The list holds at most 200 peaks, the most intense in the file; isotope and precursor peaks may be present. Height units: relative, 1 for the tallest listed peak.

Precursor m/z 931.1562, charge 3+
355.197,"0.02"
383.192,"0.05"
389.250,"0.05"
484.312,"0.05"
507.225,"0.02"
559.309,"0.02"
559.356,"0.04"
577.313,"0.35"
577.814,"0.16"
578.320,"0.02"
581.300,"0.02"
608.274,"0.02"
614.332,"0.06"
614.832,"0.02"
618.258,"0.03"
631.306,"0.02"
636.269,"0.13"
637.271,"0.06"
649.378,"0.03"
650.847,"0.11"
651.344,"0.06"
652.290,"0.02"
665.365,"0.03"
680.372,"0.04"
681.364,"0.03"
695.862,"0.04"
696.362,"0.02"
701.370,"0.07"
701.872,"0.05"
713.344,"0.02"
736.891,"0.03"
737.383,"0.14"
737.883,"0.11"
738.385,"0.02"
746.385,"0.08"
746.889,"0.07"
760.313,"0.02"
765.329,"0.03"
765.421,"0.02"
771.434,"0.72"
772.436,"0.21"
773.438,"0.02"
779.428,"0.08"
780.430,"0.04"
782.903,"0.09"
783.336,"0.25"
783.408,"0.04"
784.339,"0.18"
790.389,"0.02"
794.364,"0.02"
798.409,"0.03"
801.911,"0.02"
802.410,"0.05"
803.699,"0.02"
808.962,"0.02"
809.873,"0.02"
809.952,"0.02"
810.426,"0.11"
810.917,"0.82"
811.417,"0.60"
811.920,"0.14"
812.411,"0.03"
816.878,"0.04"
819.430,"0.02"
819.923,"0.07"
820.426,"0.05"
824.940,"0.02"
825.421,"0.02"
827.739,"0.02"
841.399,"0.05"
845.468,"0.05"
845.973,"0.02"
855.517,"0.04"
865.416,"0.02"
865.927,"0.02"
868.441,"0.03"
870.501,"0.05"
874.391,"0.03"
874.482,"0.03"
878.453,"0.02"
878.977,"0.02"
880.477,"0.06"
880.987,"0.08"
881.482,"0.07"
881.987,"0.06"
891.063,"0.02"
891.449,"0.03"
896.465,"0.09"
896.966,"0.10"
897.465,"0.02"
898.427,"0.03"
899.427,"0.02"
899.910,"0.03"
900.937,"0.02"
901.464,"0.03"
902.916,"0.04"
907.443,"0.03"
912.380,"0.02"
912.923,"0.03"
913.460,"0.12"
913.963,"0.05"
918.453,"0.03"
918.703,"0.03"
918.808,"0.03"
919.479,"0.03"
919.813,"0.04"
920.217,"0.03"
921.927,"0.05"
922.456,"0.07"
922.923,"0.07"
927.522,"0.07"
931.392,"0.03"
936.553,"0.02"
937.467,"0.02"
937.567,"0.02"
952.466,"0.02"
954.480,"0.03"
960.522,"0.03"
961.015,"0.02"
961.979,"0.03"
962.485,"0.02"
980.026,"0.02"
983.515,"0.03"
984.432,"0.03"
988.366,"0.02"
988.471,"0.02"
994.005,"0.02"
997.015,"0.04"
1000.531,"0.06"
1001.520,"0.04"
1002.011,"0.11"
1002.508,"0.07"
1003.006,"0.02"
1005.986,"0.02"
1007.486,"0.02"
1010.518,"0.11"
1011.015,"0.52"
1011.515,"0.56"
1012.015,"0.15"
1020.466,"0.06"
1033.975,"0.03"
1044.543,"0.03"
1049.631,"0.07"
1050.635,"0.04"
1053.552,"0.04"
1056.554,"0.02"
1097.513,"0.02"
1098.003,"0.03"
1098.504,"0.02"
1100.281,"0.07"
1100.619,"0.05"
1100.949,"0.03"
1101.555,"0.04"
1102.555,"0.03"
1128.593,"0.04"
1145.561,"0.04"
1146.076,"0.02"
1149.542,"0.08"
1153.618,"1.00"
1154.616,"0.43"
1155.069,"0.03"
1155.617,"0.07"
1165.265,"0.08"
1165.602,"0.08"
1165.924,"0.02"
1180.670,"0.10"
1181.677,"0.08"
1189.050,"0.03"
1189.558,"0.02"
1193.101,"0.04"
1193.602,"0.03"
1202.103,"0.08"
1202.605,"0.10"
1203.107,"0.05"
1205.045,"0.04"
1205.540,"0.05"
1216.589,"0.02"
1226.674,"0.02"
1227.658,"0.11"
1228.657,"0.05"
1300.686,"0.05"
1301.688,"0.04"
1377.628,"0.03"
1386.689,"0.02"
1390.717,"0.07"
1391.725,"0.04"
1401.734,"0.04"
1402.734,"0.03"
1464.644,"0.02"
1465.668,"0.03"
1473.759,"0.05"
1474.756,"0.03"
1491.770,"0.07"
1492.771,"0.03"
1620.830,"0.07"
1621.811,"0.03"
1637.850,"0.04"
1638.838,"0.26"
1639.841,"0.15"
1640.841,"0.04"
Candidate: LVTAVSN(deam)NTVQVYTFPEGVPDGILTR (weak, 55%); alternatively LVTAVSNN(deam)TVQVYTFPEGVPDGILTR (weak, 40%)
The site of the modification is ambiguous.
Protein's organism: Mus musculus | Measured neutral mass: 2790.447 Da
Fragment matches (best match): 1153.618 (y11), 771.434 (y7), 1154.616 (y11 M+1), 577.313 (y11++), 1638.838 (b15), 772.436 (y7 M+1), 577.814 (y11++ M+1), 1639.841 (b15 M+1), 1227.658 (b12), 650.847 (y12++), 896.966 (y16++ M+1), 896.465 (y16++), 782.903 (y14++), 1155.617 (y11 M+2), 927.522 (y9), 1390.717 (b13), 701.370 (y13++), 1491.770 (b14), 1620.830 (b15-H2O), 1000.531 (b10), 651.344 (y12++ M+1), 701.872 (y13++ M+1), 1300.686 (y12), 1473.759 (b14-H2O), 383.192 (internal PEGV), 484.312 (b5), 389.250 (y3), 870.501 (y8), 1228.657 (b12 M+1), 559.356 (y5), 783.408 (y14++ M+1), 1391.725 (b13 M+1), 1145.561 (y21-H2O++), 1301.688 (y12 M+1), 1640.841 (b15 M+2), 1401.734 (y13), 1053.552 (y19++), 1128.593 (b11), 1621.811 (b15-NH3), 1402.734 (y13 M+1), 901.464 (b9), 1044.543 (y19-H2O++), 1492.771 (b14 M+1), 1474.756 (b14-H2O M+1), 897.465 (y16++ M+2), 773.438 (y7 M+2), 578.320 (y11++ M+2)

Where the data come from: In terms of species, the sample is from Mus musculus. Cleavage enzyme: trypsin. How were the spectra acquired? On Orbitrap Fusion Lumos, using CID.